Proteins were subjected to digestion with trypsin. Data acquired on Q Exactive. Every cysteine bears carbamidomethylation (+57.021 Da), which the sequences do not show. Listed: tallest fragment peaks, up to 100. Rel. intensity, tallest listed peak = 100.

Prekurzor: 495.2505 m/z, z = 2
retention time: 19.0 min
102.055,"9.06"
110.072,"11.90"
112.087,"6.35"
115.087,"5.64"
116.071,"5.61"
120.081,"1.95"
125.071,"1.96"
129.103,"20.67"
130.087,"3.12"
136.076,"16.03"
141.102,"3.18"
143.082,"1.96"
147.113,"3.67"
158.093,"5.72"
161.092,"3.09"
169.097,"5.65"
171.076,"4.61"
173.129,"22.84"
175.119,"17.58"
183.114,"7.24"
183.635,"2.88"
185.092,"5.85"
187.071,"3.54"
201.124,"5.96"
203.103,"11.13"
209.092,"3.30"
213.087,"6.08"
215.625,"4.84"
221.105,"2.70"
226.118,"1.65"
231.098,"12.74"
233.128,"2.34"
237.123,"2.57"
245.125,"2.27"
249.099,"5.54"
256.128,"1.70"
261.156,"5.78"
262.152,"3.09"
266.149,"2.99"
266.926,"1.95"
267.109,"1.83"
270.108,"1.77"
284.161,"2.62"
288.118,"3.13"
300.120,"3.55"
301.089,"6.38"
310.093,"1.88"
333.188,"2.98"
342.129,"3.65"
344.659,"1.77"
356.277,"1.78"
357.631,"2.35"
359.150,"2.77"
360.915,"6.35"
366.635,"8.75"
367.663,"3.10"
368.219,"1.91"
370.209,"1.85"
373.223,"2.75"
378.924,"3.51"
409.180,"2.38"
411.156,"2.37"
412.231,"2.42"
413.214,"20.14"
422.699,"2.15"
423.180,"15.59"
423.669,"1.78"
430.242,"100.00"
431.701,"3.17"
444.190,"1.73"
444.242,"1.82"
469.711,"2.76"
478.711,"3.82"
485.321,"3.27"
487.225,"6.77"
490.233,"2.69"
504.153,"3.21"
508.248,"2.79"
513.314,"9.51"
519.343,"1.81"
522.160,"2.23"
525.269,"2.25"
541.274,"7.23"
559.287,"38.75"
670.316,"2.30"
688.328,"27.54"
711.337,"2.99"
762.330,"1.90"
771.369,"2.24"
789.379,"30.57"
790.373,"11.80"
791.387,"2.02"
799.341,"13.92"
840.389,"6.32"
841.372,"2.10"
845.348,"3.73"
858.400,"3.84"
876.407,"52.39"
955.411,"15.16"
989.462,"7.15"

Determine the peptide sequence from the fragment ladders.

The precursor has m/z 495.2505 and charge 2+, which gives a neutral mass of 988.486 Da.

With water plus a proton (19.018) as the starting point, the y ladder from the C-terminus reads:
y1 175.119: +156.101 = R
y2 262.152: +87.033 = S
y3 333.188: +71.036 = A
y4 430.242: +97.054 = P
y5 559.287: +129.045 = E
y6 688.328: +129.041 = E
y7 789.379: +101.051 = T
y8 876.407: +87.028 = S
Gap from the last y ion to MH+: 113.09 = L/I

The spectrum is assigned to ISTEEPASR, calculated mass 988.483 Da. The mass differences alone cannot distinguish L from I.

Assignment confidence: 0.99
Peak identities: {"175.119": "y1", "262.152": "y2", "333.188": "y3", "430.242": "y4", "215.625": "y4++", "559.287": "y5", "688.328": "y6", "789.379": "y7", "876.407": "y8", "201.124": "b2", "158.093": "y1-NH3", "245.125": "y2-NH3", "412.231": "y4-H2O", "413.214": "y4-NH3", "541.274": "y5-H2O", "670.316": "y6-H2O", "771.369": "y7-H2O", "858.400": "y8-H2O", "183.114": "b2-H2O", "284.161": "b3-H2O", "173.129": "a2", "141.102": "int. PA-CO", "169.097": "int. PA", "203.103": "int. TE-CO", "213.087": "int. TE-H2O", "231.098": "int. TE", "256.128": "int. PAS", "102.055": "Imm-E", "112.087": "Imm-R-NH3"}